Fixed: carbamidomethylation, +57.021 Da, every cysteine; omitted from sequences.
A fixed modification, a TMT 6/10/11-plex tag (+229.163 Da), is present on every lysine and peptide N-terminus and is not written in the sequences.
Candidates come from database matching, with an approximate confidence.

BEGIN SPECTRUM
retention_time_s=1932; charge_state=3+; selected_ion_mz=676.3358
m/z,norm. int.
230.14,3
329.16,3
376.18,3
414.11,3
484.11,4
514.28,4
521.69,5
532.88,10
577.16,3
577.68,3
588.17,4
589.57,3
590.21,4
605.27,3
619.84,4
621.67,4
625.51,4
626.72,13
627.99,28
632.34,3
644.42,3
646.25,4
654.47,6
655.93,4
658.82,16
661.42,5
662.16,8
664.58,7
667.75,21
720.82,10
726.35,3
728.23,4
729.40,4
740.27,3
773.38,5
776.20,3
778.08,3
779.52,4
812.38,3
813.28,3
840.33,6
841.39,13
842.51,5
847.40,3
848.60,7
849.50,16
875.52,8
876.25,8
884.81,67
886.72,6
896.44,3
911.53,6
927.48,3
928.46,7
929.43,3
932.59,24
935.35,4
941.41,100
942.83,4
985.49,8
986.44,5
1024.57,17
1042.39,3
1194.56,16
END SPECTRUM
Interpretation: YGYDISGPATNAQEAIQ
Estimated probability: 0.90
Elemental formula: C86[13C]4H136N21[15N]O31; Calculated monoisotopic mass: 2025.9846 Da; Share of listed intensity explained: 51%; Backbone bonds with an ion: 8 of 16; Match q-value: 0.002; From protein: Formate acetyltransferase 1 (pflB, P09373); Residues: 241-257; Protein's organism: Escherichia coli; Measured neutral mass: 2025.986 Da
Interpreted peaks: 532.88 = b8-18^2, 588.17 = y5, 627.99 = b10^2, 720.82 = b12^2, 728.23 = b4, 773.38 = y7, 841.39 = b5, 842.51 = b5 M+1, 884.81 = b15^2, 928.46 = b6, 929.43 = b6 M+1, 941.41 = b16^2, 985.49 = b7, 986.44 = b7 M+1, 1024.57 = y10-18, 1042.39 = y10

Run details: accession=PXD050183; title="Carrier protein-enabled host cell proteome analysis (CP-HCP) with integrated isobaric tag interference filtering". The sample analysed here came from Escherichia coli. The sample: strain: DH5-alpha; material: cell lysate digest; medium: LB broth. Peptides were produced with trypsin as the protease. Peptides were fragmented with CID and the spectra were recorded on Orbitrap Fusion. MS2 resolution: low (0.5 m/z tolerance).